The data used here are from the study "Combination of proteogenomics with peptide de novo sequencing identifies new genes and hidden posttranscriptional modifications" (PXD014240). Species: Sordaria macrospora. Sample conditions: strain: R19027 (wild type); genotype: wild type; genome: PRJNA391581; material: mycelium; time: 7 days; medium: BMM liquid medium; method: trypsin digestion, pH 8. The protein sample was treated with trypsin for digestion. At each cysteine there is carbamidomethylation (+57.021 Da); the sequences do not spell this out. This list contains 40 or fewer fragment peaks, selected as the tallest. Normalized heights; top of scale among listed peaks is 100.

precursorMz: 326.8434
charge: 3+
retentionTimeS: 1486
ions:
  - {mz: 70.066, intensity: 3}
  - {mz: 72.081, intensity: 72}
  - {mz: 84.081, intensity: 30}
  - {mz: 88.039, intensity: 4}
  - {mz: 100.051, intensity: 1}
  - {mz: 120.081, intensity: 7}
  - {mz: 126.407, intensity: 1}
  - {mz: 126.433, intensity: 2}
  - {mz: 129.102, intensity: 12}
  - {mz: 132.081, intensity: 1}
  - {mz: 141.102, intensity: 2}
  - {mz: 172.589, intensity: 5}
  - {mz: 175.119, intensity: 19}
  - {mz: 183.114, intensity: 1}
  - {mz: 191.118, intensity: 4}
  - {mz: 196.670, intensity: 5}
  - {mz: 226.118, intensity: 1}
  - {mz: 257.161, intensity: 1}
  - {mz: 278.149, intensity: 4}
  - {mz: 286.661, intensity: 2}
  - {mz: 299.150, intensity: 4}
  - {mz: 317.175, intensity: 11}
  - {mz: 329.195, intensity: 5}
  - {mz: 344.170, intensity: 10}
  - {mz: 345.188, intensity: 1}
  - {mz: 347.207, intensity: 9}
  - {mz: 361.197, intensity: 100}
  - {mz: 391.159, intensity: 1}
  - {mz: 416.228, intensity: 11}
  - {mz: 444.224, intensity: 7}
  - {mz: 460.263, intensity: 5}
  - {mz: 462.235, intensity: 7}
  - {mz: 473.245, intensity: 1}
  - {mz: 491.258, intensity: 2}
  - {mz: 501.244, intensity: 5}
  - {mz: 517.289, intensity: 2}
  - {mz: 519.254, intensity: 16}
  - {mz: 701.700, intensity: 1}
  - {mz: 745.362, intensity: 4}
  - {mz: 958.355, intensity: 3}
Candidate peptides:
1) KAFDGVWR	99%
Calculated mass: 977.5083 Da; Precursor mass error: +0.1 ppm; Share of listed intensity explained: 80%; Protein: Aldehyde dehydrogenase (SMACR_08869, A0A8S8ZEQ2); Location: 69-76; Neutral mass: 977.508 Da; Order taken from the database: K1-F3
Fragment matches: y2 (361.197); V immonium (72.081); K-NH3 immonium (84.081); y1 (175.119); b5 (519.254); y2-NH3 (344.170); b3 (347.207); b4-H2O (444.224); F immonium (120.081); b4 (462.235); y3 (460.263); b3-H2O (329.195); y2-NH3^2+ (172.589); b5-H2O (501.244); D immonium (88.039); y4 (517.289); a5 (491.258); b2-NH3 (183.114); internal-AFDG (391.159)